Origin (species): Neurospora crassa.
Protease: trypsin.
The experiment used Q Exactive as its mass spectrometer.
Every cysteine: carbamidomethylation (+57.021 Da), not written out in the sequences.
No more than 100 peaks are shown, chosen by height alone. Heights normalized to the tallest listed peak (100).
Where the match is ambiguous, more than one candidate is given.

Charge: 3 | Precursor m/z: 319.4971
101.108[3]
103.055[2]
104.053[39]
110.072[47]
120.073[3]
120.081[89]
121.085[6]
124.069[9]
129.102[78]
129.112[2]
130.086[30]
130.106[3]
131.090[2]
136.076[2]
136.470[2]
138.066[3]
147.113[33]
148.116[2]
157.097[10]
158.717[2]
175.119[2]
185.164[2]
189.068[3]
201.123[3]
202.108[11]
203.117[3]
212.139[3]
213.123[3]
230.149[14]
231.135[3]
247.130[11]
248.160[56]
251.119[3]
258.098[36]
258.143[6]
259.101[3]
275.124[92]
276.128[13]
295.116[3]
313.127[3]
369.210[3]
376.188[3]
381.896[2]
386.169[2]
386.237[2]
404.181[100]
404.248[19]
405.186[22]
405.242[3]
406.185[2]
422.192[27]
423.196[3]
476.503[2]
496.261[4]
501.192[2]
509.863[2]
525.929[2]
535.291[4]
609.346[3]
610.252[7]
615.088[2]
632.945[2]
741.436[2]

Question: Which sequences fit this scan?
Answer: HHFMGVTK - 99%

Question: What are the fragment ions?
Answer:
101.11,imm(K)
104.05,imm(M)
110.07,imm(H)
120.08,imm(F)
121.09,imm(F) M+1
129.10,y1-18
130.09,y1-17
130.11,y1-18 M+1
131.09,y1-17 M+1
138.07,b2^2
147.11,y1
148.12,y1 M+1
157.10,int GV
189.07,int MG
201.12,int VT
230.15,y2-18
231.14,y2-17
247.13,a2
248.16,y2
258.14,int GVT
275.12,b2
276.13,b2 M+1
386.24,y4-18
404.18,b3-18
404.25,y4
405.19,b3-18 M+1
422.19,b3
423.20,b3 M+1
535.29,y5
610.25,b5

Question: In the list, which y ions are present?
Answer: y1, y2, y4 and y5.

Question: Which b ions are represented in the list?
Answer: b2, b3 and b5.

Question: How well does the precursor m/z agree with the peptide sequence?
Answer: The error is -0.4 ppm relative to the theoretical m/z of 319.4972.

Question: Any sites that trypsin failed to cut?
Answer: No.